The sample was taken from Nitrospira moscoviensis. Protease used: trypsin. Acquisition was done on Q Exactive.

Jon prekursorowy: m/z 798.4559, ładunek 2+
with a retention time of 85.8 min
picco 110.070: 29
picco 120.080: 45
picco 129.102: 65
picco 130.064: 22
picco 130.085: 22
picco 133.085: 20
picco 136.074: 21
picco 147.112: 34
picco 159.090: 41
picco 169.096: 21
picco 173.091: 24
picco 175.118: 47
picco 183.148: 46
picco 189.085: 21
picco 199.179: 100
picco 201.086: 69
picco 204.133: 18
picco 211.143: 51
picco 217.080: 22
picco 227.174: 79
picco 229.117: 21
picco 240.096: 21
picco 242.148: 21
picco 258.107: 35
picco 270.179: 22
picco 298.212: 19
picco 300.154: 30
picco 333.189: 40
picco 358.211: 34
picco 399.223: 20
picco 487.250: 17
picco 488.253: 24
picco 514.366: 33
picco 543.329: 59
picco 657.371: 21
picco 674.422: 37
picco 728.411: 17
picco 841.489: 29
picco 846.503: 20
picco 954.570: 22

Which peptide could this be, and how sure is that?
LLASEQILANPIWK (0.99)

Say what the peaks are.
147.11 -> y1 | 333.19 -> y2 | 543.33 -> y4 | 657.37 -> y5 | 728.41 -> y6 | 841.49 -> y7 | 954.57 -> y8 | 227.17 -> b2 | 298.21 -> b3 | 129.10 -> y1-H2O | 130.09 -> y1-NH3 | 199.18 -> a2 | 159.09 -> imm(W)

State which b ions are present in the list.
b2 and b3.

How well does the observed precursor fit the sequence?
Computed m/z 798.4614, giving -6.9 ppm error.

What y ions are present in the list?
y1, y2, y4, y5, y6, y7 and y8.

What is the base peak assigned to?
At m/z 199.179: a2, corresponding to the first 2 residues (LL), charge 1+, minus CO.